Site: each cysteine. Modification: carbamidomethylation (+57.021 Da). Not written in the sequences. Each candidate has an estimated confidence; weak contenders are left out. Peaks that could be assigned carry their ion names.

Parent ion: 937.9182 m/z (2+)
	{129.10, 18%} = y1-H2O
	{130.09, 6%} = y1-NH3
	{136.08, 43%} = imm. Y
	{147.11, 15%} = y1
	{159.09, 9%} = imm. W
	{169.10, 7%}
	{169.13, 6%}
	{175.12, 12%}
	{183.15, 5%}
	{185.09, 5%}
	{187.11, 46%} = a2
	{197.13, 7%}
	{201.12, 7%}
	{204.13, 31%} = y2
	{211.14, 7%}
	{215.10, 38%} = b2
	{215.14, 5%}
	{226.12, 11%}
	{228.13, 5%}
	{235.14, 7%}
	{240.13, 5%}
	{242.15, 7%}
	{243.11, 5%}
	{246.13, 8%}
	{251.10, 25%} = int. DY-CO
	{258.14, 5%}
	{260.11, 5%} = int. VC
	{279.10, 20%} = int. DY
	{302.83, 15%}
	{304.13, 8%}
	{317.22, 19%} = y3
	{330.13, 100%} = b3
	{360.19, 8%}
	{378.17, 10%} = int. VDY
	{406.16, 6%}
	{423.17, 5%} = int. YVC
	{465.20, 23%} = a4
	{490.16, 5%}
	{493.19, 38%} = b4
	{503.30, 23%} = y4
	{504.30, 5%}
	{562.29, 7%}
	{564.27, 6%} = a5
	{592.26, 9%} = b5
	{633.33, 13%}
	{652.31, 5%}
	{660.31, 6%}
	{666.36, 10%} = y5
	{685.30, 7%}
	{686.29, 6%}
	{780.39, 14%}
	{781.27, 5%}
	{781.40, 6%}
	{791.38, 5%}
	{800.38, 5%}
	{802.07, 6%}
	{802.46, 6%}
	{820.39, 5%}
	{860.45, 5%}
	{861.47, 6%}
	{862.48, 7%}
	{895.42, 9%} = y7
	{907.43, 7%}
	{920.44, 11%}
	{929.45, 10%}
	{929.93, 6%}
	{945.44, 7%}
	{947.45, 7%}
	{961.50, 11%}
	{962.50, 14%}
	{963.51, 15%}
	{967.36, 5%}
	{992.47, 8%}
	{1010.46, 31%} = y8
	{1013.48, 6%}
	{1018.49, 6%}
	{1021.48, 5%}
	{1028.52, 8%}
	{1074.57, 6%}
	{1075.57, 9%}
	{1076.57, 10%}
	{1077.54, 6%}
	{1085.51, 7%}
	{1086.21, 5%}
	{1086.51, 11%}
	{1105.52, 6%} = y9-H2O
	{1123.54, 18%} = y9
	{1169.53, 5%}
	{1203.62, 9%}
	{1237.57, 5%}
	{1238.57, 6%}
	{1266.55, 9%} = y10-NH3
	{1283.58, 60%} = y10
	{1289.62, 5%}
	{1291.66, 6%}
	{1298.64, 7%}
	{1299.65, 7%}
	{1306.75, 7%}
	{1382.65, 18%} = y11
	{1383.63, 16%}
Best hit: DVDYVCIS[Formyl]DNYWLGK, probability 0.90
Modified residues: formylation on S8
Precursor mass error: +1.4 ppm
Share of listed intensity explained: 55%
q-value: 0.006
Protein match: Cytosolic non-specific dipeptidase (Cndp2, Q9D1A2)
Organism: Mus musculus

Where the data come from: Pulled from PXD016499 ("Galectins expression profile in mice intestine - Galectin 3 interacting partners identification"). The sample comes from Mus musculus. Sample details: strain: C57BL/6; material: jejunum enterocytes. Digestion: trypsin. Tandem mass spectra were obtained by HCD.